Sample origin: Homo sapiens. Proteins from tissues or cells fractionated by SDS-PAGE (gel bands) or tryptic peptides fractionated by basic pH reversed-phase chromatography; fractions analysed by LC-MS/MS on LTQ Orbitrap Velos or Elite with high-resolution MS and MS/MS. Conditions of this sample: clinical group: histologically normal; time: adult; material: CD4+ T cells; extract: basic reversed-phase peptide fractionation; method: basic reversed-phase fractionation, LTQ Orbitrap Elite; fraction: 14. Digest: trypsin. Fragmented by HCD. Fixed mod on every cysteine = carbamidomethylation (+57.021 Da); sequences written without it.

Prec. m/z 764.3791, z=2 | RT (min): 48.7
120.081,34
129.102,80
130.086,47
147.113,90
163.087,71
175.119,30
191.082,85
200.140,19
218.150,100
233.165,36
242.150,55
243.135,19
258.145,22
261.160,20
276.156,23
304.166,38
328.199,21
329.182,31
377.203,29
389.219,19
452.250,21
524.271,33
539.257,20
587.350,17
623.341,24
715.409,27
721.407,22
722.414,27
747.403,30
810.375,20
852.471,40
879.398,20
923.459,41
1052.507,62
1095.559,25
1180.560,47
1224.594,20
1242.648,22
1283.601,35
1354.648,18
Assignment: [+43.0058]-FLENEHQQLQAK
Reliability: almost certain, 99%
Mods: carbamylation on the N-terminus
Molecular formula: C66H102N20O22
Monoisotopic mass: 1526.7478 Da
Bond coverage: 8 of 11
Protein match: TRAF3-interacting JNK-activating modulator (TRAF3IP3, Q9Y228)
Residues: 366-377
Species: Homo sapiens
Neutral mass: 1526.744 Da
Stretches of unproven order: N4-E5, Q8-Q10
Peak labels:
m/z 120.081: imm. F
m/z 129.102: y1-H2O
m/z 130.086: y1-NH3
m/z 147.113: y1
m/z 163.087: a1
m/z 191.082: b1
m/z 200.140: y2-H2O
m/z 218.150: y2
m/z 242.150: internal-QL
m/z 243.135: internal-LE
m/z 304.166: b2
m/z 328.199: y3-H2O
m/z 329.182: y3-NH3
m/z 587.350: y5
m/z 715.409: y6
m/z 852.471: y7
m/z 1095.559: y9
m/z 1224.594: y10